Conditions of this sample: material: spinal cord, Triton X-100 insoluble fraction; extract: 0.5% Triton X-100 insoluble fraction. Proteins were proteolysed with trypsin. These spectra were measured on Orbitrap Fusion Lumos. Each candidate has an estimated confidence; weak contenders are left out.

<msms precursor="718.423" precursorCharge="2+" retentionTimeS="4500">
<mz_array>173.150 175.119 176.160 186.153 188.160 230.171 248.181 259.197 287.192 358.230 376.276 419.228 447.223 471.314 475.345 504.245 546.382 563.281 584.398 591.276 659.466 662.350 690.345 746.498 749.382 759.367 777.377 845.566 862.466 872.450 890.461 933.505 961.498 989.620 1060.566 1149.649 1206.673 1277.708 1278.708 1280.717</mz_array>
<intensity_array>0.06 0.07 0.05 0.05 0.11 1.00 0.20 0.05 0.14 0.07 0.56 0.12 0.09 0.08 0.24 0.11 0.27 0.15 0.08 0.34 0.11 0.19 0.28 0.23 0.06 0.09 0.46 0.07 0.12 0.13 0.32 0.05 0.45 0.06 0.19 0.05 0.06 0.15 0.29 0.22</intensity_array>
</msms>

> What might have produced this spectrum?
(tmt)-GC(cam)GSVSLAVK(tmt)
Confidence: near certain, 99%

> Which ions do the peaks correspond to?
230.171 tag ion | 376.276 y1 | 777.377 b6 | 961.498 b8 | 591.276 b4 | 890.461 b7 | 690.345 b5 | 546.382 y3 | 475.345 y2 | 746.498 y5 | 662.350 a5 | 1060.566 b9 | 563.281 a4 | 287.192 b1 | 872.450 b7-H2O | 419.228 a2 | 862.466 a7 | 659.466 y4 | 504.245 b3 | 447.223 b2 | 759.367 b6-H2O | 845.566 y6 | 989.620 y8 | 749.382 a6 | 259.197 a1 | 933.505 a8 | 1149.649 y9

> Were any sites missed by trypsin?
None present.

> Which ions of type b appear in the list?
b1, b2, b3, b4, b5, b6, b7, b8 and b9.